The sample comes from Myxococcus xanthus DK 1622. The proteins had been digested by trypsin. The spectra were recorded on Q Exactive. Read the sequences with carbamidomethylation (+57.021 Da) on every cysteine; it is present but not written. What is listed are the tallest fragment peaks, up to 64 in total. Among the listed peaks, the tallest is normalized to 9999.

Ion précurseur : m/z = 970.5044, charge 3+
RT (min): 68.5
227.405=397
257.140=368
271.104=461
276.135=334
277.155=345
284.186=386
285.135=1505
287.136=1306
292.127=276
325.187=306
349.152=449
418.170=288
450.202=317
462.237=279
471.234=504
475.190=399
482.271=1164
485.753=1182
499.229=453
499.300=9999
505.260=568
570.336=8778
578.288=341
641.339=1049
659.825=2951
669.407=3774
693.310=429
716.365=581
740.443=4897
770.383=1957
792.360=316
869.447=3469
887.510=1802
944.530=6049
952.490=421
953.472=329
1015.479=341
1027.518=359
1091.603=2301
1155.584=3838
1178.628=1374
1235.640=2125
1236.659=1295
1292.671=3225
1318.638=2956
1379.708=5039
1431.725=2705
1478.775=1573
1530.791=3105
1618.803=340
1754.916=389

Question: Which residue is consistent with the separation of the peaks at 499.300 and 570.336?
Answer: The spacing of 71.036 matches alanine (A), whose residue mass is 71.037.

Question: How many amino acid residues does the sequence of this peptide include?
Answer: The peptide is 28 residues long.

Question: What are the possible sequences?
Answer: HFSVGLEVTGQYLVSGGSFGFAVAPNIR
Match probability: 0.99

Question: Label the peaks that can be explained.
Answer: 257.140 -> a2+, 276.135 -> int. GFA, 277.155 -> y5-NH3++, 285.135 -> b2+, 287.136 -> int. TGQ, 292.127 -> int. QY, 325.187 -> int. PNI, 349.152 -> int. GQY, 462.237 -> int. GQYL, 471.234 -> b4+, 482.271 -> y4-NH3+, 485.753 -> b9++, 499.300 -> y4+, 505.260 -> b10-H2O++, 570.336 -> y5+, 578.288 -> b11++, 641.339 -> b6+, 659.825 -> b12++, 669.407 -> y6+, 716.365 -> b13++, 740.443 -> y7+, 770.383 -> b7+, 869.447 -> b8+, 887.510 -> y8+, 944.530 -> y9+, 952.490 -> b9-H2O+, 1027.518 -> b10+, 1091.603 -> y10+, 1155.584 -> b11+, 1178.628 -> y11+, 1235.640 -> y12+, 1292.671 -> y13+, 1318.638 -> b12+, 1379.708 -> y14+, 1431.725 -> b13+, 1478.775 -> y15+, 1530.791 -> b14+, 1754.916 -> y17+

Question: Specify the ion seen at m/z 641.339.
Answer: Ion b6+ is the peak at m/z 641.339: the first 6 residues (HFSVGL), charge 1+.

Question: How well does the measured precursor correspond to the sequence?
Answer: m/z calculated: 970.5030. Resulting error: +1.4 ppm.